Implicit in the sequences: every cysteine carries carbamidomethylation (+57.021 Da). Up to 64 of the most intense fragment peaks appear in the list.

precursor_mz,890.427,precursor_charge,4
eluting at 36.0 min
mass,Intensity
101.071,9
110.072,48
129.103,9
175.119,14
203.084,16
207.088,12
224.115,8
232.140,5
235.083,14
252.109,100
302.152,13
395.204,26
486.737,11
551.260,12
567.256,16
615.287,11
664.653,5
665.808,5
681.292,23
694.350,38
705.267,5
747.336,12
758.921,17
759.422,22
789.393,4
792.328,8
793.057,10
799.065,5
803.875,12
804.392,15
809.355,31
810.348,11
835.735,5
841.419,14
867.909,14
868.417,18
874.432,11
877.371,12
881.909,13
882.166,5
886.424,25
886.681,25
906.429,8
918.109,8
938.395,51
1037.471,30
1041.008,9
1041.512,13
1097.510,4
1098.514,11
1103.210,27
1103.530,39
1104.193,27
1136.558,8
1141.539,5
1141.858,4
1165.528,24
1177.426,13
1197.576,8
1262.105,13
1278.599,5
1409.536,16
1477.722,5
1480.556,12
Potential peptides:
#1 HNPTVTGHQEQTYLQKETSTLQVEQNGDYGR (near certain, 99%)
Explained intensity: 56%
Backbone bonds with an ion: 19 of 30
Residues the ladder does not order: H1-N2, P3-Q9, K16-E17, T18-T20, G27-D28
Ion assignments: 175.119 is y1, 232.140 is y2, 395.204 is y3, 567.256 is y5, 681.292 is y6, 809.355 is y7, 938.395 is y8, 1037.471 is y9, 1165.528 is y10, 1278.599 is y11, 1103.210 is y29³⁺, 252.109 is b2, 486.737 is b9²⁺, 551.260 is b10²⁺, 615.287 is b11²⁺, 665.808 is b12²⁺, 747.336 is b13²⁺, 803.875 is b14²⁺, 867.909 is b15²⁺, 664.653 is b17³⁺, 1197.576 is b21²⁺, 841.419 is b22³⁺, 874.432 is b23³⁺, 792.328 is y7-NH3, 235.083 is b2-NH3, 224.115 is a2, 101.071 is immonium Q, 110.072 is immonium H, 868.417 is b15²⁺ 13C

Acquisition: The sample is from Homo sapiens. HEK293T cells transfected with V5-tagged FIH, PHD3 or empty vector, treated with DMOG or untreated; anti-V5 immunoprecipitation, tryptic digestion, LC-MS/MS on Q Exactive (HCD), MaxQuant label-free quantification. Recorded for this sample: strain: HEK293T; medium: DMEM with 10% fetal calf serum and 2 mM glutamine; method: Q Exactive, HCD, label-free. The proteins had been digested by trypsin. The data were collected using HCD fragmentation.